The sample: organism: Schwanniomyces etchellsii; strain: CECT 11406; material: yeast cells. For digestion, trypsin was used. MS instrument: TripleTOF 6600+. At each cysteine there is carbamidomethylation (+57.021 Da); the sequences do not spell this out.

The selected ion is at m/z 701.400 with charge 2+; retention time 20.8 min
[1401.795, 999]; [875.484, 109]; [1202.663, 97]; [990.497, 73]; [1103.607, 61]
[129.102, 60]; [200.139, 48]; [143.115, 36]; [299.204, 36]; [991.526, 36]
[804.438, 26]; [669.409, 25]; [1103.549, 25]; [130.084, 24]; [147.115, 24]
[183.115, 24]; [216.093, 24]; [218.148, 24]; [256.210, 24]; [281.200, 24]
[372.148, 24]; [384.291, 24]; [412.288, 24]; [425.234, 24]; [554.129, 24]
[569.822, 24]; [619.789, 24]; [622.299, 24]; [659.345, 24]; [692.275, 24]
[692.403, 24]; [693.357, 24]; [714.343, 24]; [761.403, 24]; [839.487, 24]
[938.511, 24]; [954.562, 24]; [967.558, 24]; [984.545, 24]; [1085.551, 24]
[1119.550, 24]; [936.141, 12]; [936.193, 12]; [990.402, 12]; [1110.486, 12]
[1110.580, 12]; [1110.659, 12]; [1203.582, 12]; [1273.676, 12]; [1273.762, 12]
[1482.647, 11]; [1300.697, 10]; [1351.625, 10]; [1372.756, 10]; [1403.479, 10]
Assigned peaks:
147.12: y1
218.15: y2
804.44: y8
875.48: y9
990.50: y10
1103.61: y11
1202.66: y12
1273.68: y13
200.14: b2
299.20: b3
412.29: b4
984.55: b10
129.10: y1-H2O
130.08: y1-NH3
183.12: b2-NH3
281.20: b3-H2O
692.40: precursor-H2O^2+
1401.80: precursor
Likeliest peptide: KAVIDAAESVLSAK
Match confidence: 99%
Formula: C61H108N16O21; Calculated mass: 1400.7875 Da; Explained intensity: 69%; Backbone bonds with an ion: 9 of 13; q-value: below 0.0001